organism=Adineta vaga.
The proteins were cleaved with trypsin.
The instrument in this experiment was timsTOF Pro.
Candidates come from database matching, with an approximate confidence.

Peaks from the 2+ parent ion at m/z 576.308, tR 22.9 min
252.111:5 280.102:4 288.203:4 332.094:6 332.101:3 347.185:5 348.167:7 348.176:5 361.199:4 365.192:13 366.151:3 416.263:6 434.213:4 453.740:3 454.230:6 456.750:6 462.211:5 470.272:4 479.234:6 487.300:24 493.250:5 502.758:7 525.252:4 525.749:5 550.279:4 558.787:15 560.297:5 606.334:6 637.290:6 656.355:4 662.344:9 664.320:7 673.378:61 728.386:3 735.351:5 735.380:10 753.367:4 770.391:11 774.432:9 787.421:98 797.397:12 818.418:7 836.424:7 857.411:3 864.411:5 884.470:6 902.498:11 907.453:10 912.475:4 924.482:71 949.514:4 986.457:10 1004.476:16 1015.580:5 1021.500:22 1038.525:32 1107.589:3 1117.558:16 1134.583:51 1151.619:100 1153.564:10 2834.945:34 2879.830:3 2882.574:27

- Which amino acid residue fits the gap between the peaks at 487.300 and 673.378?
  Observed 186.078, residue mass 186.079, matched to tryptophan (W).

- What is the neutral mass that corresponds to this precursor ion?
  The neutral mass is 1150.601 Da, from (m/z − 1.00728) × 2.

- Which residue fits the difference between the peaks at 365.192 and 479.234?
  The spacing of 114.042 matches asparagine (N), whose residue mass is 114.043.

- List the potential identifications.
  {"LNHNWAQLR": 0.99}

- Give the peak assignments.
  y2 = 288.20, y3 = 416.26, y4 = 487.30, y5 = 673.38, y6 = 787.42, y7 = 924.48, y8 = 1038.53, b3 = 365.19, b4 = 479.23, b7 = 864.41, y4-NH3 = 470.27, y5-NH3 = 656.36, y6-NH3 = 770.39, y7-NH3 = 907.45, y7-NH3++ = 454.23, y8-NH3 = 1021.50, b3-H2O = 347.19, b3-NH3 = 348.17, b4-NH3 = 462.21, int(NH) = 252.11, int(NHN) = 366.15
Likely also present: HLQNLETLGK, charge 2, m/z 576.82; its peaks: b4 = 493.25, b5 = 606.33, b6 = 735.38, y7 = 774.43, b7 = 836.42, y8 = 902.50, b8 = 949.51, y9 = 1015.58